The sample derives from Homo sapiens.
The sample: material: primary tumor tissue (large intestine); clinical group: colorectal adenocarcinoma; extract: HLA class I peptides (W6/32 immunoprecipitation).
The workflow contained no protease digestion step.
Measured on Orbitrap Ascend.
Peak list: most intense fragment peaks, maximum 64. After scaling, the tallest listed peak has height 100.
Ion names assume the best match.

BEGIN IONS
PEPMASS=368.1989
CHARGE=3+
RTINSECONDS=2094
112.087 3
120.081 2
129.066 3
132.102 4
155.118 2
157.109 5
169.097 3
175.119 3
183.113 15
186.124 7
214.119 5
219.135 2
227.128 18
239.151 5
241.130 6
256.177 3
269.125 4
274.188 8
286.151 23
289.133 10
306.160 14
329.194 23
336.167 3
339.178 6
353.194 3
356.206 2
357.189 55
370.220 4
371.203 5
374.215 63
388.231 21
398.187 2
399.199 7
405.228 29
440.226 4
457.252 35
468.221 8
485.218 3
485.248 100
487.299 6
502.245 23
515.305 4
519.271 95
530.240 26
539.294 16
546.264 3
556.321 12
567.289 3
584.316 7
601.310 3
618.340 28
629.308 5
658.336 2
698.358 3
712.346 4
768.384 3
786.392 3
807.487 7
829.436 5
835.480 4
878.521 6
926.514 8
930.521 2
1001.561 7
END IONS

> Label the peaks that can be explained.
112.087,imm R-17
186.124,int VN-28
214.119,int VN
256.177,int VR
269.125,b_2-17
286.151,b_2
289.133,y_2-17
306.160,y_2
329.194,a_3
339.178,b_3-18
357.189,b_3
370.220,int NVR
405.228,y_3
457.252,a_4
468.221,b_4-17
485.248,b_4
502.245,y_4-17
519.271,y_4
556.321,a_5
567.289,b_5-17
584.316,b_5
601.310,y_5-17
618.340,y_5
698.358,b_6

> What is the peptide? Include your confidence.
REAQVNVRM (confidence 0.99)

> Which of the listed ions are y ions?
y2, y3, y4 and y5.

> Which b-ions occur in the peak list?
b2, b3, b4, b5 and b6.